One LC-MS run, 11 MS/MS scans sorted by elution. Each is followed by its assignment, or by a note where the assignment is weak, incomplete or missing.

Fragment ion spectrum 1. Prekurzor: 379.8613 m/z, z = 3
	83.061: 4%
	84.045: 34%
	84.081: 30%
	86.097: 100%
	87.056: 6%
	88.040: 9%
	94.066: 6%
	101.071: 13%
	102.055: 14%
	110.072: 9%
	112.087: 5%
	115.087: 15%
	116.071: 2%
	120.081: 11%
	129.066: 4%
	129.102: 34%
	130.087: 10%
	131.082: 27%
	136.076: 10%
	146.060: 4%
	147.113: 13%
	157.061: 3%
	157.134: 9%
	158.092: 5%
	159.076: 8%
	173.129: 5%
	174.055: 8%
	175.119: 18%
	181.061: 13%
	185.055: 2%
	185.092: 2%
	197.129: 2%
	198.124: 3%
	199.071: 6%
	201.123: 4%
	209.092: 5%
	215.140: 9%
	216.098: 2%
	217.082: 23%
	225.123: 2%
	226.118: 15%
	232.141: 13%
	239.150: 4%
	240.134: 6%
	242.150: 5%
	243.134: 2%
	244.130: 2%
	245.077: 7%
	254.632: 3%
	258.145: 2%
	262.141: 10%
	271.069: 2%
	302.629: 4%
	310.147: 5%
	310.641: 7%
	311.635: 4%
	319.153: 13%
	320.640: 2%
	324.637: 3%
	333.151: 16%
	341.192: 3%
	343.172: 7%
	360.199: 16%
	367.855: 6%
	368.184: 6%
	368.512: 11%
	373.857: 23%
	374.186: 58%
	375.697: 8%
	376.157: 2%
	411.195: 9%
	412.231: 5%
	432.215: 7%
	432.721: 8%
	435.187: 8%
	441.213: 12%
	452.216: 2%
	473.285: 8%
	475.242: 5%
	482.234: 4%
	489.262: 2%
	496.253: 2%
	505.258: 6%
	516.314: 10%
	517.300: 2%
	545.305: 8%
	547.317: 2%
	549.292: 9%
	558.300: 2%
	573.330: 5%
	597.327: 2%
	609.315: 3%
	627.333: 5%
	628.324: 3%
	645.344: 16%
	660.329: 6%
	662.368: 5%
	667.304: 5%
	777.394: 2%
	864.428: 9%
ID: QKLQELQGR with a calcium ion in place of two protons (+37.947 Da) (unlocalised) (strong, 90%)
Neutral mass: 1136.562 Da
Annotated peaks: 175.119 = y1 +R; 232.141 = y2 +G; 360.199 = y3 +Q; 473.285 = y4 +L; 320.640 = y5 2+ +E(+37.95); 441.213 = y7 2+ +LQ; 505.258 = y8 2+ +K; 333.151 = b5 2+; 482.234 = b8 2+ +LQG; 158.092 = y1-NH3; 343.172 = y3-NH3; 311.635 = y5-H2O 2+; 376.157 = y6-NH3 2+; 496.253 = y8-H2O 2+; 239.150 = b2-H2O; 240.134 = b2-NH3; 120.081 = b2-H2O 2+; 324.637 = b5-NH3 2+; 101.071 = a1; 373.857 = p-H2O 3+; 374.186 = p-NH3 3+; 84.045 = imm. Q-NH3; 84.081 = imm. K-NH3; 86.097 = imm. L/I; 112.087 = imm. R-NH3

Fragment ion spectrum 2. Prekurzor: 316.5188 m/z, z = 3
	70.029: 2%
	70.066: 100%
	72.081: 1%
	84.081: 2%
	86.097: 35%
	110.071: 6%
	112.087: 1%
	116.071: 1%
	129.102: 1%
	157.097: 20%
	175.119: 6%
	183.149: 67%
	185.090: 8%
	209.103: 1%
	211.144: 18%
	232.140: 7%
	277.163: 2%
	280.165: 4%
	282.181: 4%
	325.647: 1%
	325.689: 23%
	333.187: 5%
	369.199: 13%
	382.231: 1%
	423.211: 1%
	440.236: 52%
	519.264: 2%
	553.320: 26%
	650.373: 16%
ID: SPLPIAHGR (very strong, 99%)
Cleavages seen: 7 of 8
Neutral mass: 946.535 Da
Cleavage: one end was not made by the enzyme
Annotated peaks: 175.119 = y1 +R; 232.140 = y2 +G; 369.199 = y3 +H; 440.236 = y4 +A; 553.320 = y5 +I; 277.163 = y5 2+; 650.373 = y6 +P; 325.689 = y6 2+; 382.231 = y7 2+ +L; 185.090 = b2 +SP; 423.211 = y4-NH3; 280.165 = b3-H2O; 157.097 = a2; 183.149 = int(PL-CO); 209.103 = int(AH); 211.144 = int(PL); 282.181 = int(PIA); 70.066 = imm. P; 86.097 = imm. L/I; 110.071 = imm. H; 112.087 = imm. R-NH3

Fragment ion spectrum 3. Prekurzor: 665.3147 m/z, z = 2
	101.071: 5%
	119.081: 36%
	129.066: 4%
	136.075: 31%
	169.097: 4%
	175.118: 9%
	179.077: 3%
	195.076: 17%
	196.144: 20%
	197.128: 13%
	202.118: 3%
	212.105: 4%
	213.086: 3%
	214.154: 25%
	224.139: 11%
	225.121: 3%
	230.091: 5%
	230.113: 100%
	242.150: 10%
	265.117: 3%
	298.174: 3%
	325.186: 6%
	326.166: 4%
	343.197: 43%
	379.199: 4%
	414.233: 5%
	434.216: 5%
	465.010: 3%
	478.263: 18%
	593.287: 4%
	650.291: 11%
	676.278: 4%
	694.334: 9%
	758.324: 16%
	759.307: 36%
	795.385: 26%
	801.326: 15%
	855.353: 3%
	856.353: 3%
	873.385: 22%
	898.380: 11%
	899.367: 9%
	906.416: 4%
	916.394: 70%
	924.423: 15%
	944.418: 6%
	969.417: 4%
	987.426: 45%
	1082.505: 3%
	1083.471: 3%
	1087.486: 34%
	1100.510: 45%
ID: TQLAP(+15.99)H(+15.99)SEQMR (very weak, 35%)
Neutral mass: 1328.615 Da
Annotated peaks: 175.118 = y1 +R; 434.216 = y3 +QM; 650.291 = y5 +SE; 916.394 = y7 +P(+15.99)H(+15.99); 987.426 = y8 +A; 1100.510 = y9 +L; 230.113 = b2 +TQ; 343.197 = b3 +L; 414.233 = b4 +A; 898.380 = y7-H2O; 899.367 = y7-NH3; 969.417 = y8-H2O; 1082.505 = y9-H2O; 212.105 = b2-H2O; 213.086 = b2-NH3; 325.186 = b3-H2O; 326.166 = b3-NH3; 202.118 = a2; 214.154 = int(QL-CO); 242.150 = int(QL); 298.174 = int(LAP(+15.99)); 101.071 = imm. Q

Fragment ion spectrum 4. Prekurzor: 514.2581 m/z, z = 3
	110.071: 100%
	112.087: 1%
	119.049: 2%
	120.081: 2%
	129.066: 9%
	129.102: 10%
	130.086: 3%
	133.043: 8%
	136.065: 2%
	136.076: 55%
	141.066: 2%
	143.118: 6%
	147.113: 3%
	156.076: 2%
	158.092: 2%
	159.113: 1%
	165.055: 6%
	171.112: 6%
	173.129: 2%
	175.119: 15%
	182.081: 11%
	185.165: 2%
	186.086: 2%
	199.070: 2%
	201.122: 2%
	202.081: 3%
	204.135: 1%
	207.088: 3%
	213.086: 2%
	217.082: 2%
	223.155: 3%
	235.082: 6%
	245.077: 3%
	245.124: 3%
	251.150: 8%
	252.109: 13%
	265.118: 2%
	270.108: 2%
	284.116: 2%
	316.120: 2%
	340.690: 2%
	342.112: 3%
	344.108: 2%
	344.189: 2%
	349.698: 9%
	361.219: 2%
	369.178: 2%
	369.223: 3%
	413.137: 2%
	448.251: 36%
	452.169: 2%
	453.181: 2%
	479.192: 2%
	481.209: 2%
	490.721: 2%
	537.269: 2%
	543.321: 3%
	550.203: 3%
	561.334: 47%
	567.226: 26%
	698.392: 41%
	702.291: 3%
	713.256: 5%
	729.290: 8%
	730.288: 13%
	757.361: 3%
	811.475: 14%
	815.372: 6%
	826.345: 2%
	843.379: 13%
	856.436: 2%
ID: HNSNNYLHLSVSR (very strong, 99%)
Cleavages seen: 9 of 12
Neutral mass: 1539.752 Da
Cleavage: one end was not made by the enzyme
Annotated peaks: 175.119 = y1 +R; 361.219 = y3 +VS; 448.251 = y4 +S; 561.334 = y5 +L; 698.392 = y6 +H; 349.698 = y6 2+; 811.475 = y7 +L; 252.109 = b2 +HN; 453.181 = b4 +SN; 567.226 = b5 +N; 284.116 = b5 2+; 730.288 = b6 +Y; 843.379 = b7 +L; 490.721 = b8 2+ +H; 158.092 = y1-NH3; 245.124 = y2-NH3; 344.189 = y3-NH3; 543.321 = y5-H2O; 340.690 = y6-H2O 2+; 235.082 = b2-NH3; 550.203 = b5-NH3; 713.256 = b6-NH3; 826.345 = b7-NH3; 702.291 = a6; 815.372 = a7; 173.129 = int(LS-CO); 201.122 = int(LS); 202.081 = int(NS); 223.155 = int(LH-CO); 251.150 = int(LH); 110.071 = imm. H; 112.087 = imm. R-NH3; 136.076 = imm. Y

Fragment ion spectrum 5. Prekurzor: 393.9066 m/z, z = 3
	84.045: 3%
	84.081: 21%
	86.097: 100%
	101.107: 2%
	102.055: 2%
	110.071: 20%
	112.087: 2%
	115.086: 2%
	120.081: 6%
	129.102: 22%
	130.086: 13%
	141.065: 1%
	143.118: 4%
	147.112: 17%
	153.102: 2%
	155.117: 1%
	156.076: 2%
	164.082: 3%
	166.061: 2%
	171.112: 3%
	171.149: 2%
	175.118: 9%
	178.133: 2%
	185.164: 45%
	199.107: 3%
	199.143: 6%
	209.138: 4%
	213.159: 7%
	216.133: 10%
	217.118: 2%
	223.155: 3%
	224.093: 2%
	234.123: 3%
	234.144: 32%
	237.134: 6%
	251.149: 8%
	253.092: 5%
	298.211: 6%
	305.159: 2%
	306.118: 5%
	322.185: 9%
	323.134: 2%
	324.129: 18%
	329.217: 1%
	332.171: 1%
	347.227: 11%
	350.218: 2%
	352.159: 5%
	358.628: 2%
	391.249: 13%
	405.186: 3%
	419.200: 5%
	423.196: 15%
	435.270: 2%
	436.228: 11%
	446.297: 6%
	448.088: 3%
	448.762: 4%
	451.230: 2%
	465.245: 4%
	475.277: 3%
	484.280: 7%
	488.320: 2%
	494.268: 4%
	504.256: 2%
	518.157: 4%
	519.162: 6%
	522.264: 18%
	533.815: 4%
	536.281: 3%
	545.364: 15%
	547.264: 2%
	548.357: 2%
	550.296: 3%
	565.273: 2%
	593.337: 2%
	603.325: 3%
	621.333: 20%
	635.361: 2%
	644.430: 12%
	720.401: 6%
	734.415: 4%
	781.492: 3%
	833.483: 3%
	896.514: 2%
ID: LVADHVVVISK (very strong, 99%)
Cleavages seen: 10 of 10
From protein: Heat shock protein 90, putative (PBANKA_0805700, A0A509ANB9)
Neutral mass: 1178.698 Da
Cleavage: one end was not made by the enzyme
Annotated peaks: 147.112 = y1 +K; 234.144 = y2 +S; 347.227 = y3 +I; 446.297 = y4 +V; 545.364 = y5 +V; 644.430 = y6 +V; 781.492 = y7 +H; 391.249 = y7 2+; 896.514 = y8 +D; 448.762 = y8 2+; 484.280 = y9 2+ +A; 533.815 = y10 2+ +V; 213.159 = b2 +LV; 536.281 = b5 +ADH; 734.415 = b7 +VV; 833.483 = b8 +V; 129.102 = y1-H2O; 130.086 = y1-NH3; 216.133 = y2-H2O; 217.118 = y2-NH3; 329.217 = y3-H2O; 475.277 = y9-H2O 2+; 185.164 = a2; 143.118 = int(VA-CO); 171.112 = int(VA); 171.149 = int(VV-CO); 199.143 = int(VV); 209.138 = int(HV-CO); 237.134 = int(HV); 253.092 = int(DH); 298.211 = int(VVV); 324.129 = int(ADH); 352.159 = int(DHV); 423.196 = int(VADH); 435.270 = int(HVVV); 451.230 = int(DHVV); 84.081 = imm. K-NH3; 86.097 = imm. L/I; 101.107 = imm. K; 110.071 = imm. H

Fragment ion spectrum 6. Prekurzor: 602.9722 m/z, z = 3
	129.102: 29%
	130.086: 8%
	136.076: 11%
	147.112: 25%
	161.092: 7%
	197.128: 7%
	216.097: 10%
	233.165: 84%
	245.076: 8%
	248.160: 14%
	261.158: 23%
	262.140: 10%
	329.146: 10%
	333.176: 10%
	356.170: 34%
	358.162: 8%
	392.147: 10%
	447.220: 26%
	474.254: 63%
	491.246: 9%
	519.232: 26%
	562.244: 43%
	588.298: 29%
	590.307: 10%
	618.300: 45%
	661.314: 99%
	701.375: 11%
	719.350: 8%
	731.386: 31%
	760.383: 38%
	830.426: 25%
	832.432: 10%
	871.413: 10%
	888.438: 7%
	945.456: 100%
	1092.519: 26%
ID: FAHYVITSQVVN(+0.98)NADK (strong, 90%); alternatively FAHYVITSQVVNN(+0.98)ADK (very weak, 5%)
Too few site-determining ions to place the modification firmly.
Cleavages seen: 14 of 15
Neutral mass: 1805.895 Da
Annotated peaks (best match): 147.112 = y1 +K; 262.140 = y2 +D; 333.176 = y3 +A; 447.220 = y4 +N; 562.244 = y5 +N(+0.98); 661.314 = y6 +V; 760.383 = y7 +V; 888.438 = y8 +Q; 830.426 = y15 2+; 356.170 = b3 +FAH; 519.232 = b4 +Y; 618.300 = b5 +V; 731.386 = b6 +I; 832.432 = b7 +T; 129.102 = y1-H2O; 130.086 = y1-NH3; 871.413 = y8-NH3; 590.307 = a5; 216.097 = int(SQ); 329.146 = int(VN(+0.98)N); 136.076 = imm. Y

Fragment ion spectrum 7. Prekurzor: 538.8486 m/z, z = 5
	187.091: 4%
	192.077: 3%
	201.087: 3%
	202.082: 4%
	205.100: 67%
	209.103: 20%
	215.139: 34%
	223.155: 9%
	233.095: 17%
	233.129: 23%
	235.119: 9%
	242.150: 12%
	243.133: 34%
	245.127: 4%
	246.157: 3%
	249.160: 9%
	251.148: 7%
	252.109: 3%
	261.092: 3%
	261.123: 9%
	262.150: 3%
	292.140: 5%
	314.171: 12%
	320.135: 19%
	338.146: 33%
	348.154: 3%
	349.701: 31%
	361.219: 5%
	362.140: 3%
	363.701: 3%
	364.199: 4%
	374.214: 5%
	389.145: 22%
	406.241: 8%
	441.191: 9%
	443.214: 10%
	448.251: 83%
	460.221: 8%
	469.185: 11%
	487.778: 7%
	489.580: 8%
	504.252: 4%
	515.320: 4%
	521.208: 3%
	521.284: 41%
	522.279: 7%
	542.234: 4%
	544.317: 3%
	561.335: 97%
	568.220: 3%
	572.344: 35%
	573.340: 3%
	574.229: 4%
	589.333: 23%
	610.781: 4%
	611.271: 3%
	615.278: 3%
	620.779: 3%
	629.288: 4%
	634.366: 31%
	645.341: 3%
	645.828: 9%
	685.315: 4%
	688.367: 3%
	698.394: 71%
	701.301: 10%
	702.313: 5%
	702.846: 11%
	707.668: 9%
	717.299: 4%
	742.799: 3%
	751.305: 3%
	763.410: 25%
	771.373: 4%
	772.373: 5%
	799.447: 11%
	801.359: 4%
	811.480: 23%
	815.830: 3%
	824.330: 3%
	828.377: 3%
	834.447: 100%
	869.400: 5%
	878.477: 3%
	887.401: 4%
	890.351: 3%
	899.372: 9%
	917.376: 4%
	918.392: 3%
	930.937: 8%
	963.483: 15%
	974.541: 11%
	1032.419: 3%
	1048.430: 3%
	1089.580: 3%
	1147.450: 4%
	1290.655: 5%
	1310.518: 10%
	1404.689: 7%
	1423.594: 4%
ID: TMEAHPYSTMHNSNN(+0.98)YLHLSVSR (moderate, 75%); alternatively TMEAHPYSTMHNSN(+0.98)NYLHLSVSR (very weak, 20%)
Too few site-determining ions to place the modification firmly.
Neutral mass: 2689.207 Da
Annotated peaks (best match): 262.150 = y2 +SR; 361.219 = y3 +V; 448.251 = y4 +S; 561.335 = y5 +L; 698.394 = y6 +H; 349.701 = y6 2+; 811.480 = y7 +L; 406.241 = y7 2+; 974.541 = y8 +Y; 487.778 = y8 2+; 1089.580 = y9 +N(+0.98); 1290.655 = y11 +SN; 645.828 = y11 2+; 1404.689 = y12 +N; 702.846 = y12 2+; 771.373 = y13 2+ +H; 930.937 = y16 2+ +STM; 707.668 = y18 3+ +PY; 233.095 = b2 +TM; 362.140 = b3 +E; 917.376 = b8; 245.127 = y2-NH3; 544.317 = y5-NH3; 828.377 = y14-NH3 2+; 899.372 = b8-H2O; 205.100 = a2; 320.135 = int(EAH-H2O); 338.146 = int(EAH); 348.154 = int(PYS); 469.185 = int(MEAH); 717.299 = int(PYSTMH)

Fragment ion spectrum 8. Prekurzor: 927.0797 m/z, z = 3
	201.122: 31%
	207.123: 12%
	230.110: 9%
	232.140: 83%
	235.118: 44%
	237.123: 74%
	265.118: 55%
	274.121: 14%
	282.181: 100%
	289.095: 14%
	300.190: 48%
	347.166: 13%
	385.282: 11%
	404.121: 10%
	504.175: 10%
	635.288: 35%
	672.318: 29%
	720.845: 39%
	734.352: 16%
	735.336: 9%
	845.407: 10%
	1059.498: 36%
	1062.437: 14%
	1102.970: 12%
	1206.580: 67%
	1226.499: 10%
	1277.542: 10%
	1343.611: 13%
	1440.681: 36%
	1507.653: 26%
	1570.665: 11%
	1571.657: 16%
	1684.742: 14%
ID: LSVLC(+57.02)QDNYLTQDSEEM(+15.99)VC(+57.02)KDGR as its M+3 isotope (moderate, 70%); alternatively LSVLC(+57.02)QDN(+0.98)YLTQDSEEM(+15.99)VC(+57.02)KDGR as its M+2 isotope (very weak, 15%)
Either deamidation, or the instrument picked a heavier isotope.
Neutral mass: 2778.217 Da (M+3 peak)
Annotated peaks (best match): 232.140 = y2 +GR; 347.166 = y3 +D; 635.288 = y5 +C(+57.02)K; 734.352 = y6 +V; 1226.499 = y10; 1570.665 = y13 +TQD; 201.122 = b2 +LS; 300.190 = b3 +V; 1206.580 = b10; 1277.542 = y11-CH4SO; 282.181 = b3-H2O; 274.121 = int(LC(+57.02)); 289.095 = int(C(+57.02)Q); 404.121 = int(C(+57.02)QD); 1571.657 = y13 M+1

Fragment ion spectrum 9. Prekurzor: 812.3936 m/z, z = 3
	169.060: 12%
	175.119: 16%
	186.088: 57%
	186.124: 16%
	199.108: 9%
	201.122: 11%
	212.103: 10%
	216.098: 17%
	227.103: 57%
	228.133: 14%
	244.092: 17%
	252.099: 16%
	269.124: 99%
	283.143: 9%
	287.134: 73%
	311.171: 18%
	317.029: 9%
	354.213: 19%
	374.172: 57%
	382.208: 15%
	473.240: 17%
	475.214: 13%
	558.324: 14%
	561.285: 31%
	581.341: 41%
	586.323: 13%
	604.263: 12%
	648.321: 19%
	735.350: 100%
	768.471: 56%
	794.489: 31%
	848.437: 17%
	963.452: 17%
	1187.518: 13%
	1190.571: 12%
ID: GQTLPEFVLNENEDISSGKDEL as its M+1 isotope (strong, 90%)
Cleavages seen: 7 of 21
From protein: Thioredoxin-like mero protein, putative (PBANKA_0942500, A0A509AQI1)
Neutral mass: 2434.159 Da (M+1 peak)
Annotated peaks: 561.285 = y5; 648.321 = y6 +S; 735.350 = y7 +S; 848.437 = y8 +I; 963.452 = y9 +D; 186.088 = b2 +GQ; 287.134 = b3 +T; 169.060 = b2-NH3; 269.124 = b3-H2O; 382.208 = b4-H2O; 186.124 = int(GK); 199.108 = int(PE-CO); 201.122 = int(IS); 216.098 = int(NE-CO); 227.103 = int(PE); 228.133 = int(LN); 244.092 = int(NE); 374.172 = int(PEF); 473.240 = int(PEFV); 586.323 = int(PEFVL)

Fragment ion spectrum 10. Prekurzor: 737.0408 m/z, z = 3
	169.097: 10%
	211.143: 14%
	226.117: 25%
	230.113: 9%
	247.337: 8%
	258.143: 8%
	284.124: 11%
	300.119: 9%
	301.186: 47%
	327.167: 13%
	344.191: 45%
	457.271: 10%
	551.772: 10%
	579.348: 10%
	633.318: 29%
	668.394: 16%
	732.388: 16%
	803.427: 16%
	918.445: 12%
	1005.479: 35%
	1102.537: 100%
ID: PLLSSVAFEYPSDAVEEVTR (strong, 90%)
Cleavages seen: 8 of 19
Neutral mass: 2208.101 Da
Cleavage: one end was not made by the enzyme
Annotated peaks: 633.318 = y5; 732.388 = y6 +V; 803.427 = y7 +A; 918.445 = y8 +D; 1005.479 = y9 +S; 1102.537 = y10 +P; 551.772 = y10 2+; 211.143 = b2 +PL; 668.394 = b7; 579.348 = b6-H2O; 258.143 = int(SVA); 300.119 = int(PSD)

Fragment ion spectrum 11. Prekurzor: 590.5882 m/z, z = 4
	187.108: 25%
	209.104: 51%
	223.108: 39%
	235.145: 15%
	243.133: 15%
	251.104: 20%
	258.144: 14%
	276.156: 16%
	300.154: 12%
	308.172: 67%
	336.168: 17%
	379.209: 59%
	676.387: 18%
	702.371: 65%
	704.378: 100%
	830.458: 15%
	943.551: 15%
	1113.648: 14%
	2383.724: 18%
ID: AHVAPDLLSVLEGLLKPDTIEK as its M+1 isotope (strong, 90%)
Cleavages seen: 9 of 21
From protein: Cytoadherence linked asexual protein, putative (PBANKA_1400600, A0A509APX9)
Neutral mass: 2358.324 Da (M+1 peak)
Annotated peaks: 276.156 = y2 +EK; 702.371 = y6; 830.458 = y7 +K; 943.551 = y8 +L; 1113.648 = y10 +GL; 209.104 = b2 +AH; 308.172 = b3 +V; 379.209 = b4 +A; 704.378 = b7 +PDL; 258.144 = y2-H2O; 187.108 = int(SV); 243.133 = int(LE); 300.154 = int(LEG)

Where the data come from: Enzymatic digestion was performed using trypsin. The instrument used was Q Exactive Plus.